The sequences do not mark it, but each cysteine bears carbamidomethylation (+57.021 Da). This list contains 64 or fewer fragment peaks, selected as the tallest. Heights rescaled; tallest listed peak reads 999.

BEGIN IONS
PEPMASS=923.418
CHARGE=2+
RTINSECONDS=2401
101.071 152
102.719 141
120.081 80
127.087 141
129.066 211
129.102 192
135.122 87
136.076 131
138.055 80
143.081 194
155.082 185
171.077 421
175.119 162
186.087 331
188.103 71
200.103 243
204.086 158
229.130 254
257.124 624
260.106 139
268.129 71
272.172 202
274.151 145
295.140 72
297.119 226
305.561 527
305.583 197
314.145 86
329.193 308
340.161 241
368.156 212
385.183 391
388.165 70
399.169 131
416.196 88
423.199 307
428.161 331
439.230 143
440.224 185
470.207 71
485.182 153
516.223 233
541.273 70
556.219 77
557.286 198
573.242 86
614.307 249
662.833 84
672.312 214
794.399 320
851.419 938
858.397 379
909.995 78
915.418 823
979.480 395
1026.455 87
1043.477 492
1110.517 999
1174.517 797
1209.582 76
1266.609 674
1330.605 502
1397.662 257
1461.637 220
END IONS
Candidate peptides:
* AGGAQMGVMQGPM[Oxidation]GPMGPR [99%]
Modifications: oxidation on M13
Elemental formula: C74H124N24O23S4
Monoisotopic mass: 1844.8154 Da
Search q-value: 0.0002
Protein: Collagen alpha-1(II) chain (Col2a1, P28481)
Residues: 191-209
Neutral mass: 1844.821 Da
Order not shown by the fragments: A1-G2, P12-M13, P15-M16
Peak identities: 101.071: a2+; 127.087: int. GP-CO; 129.066: b2+; 155.082: int. GP; 175.119: y1+; 186.087: b3+; 200.103: int. AQ; 229.130: a4+; 257.124: b4+; 260.106: int. QM; 272.172: y2+; 314.145: int. GGAQ; 329.193: y3+; 368.156: b5-NH3+; 385.183: b5+; 388.165: int. GAQM; 399.169: int. PM[Oxidation]GP; 416.196: int. QMGV; 516.223: b6+; 556.219: b7-NH3+; 557.286: y5+; 573.242: b7+; 614.307: y6+; 672.312: b8+; 794.399: y8-CH4SO+; 851.419: y9-CH4SO+; 858.397: y8+; 915.418: y9+; 979.480: y10-CH4SO+; 1026.455: y10-NH3+; 1043.477: y10+; 1110.517: y11-CH4SO+; 1174.517: y11+; 1209.582: y12-CH4SO+; 1266.609: y13-CH4SO+; 1330.605: y13+; 1461.637: y14+

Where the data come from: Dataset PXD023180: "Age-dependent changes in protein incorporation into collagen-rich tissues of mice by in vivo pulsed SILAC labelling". In terms of species, the sample is from Mus musculus. Sample details: treatment: pulsed SILAC heavy lysine diet. enzyme=trypsin. Precursors were fragmented using HCD.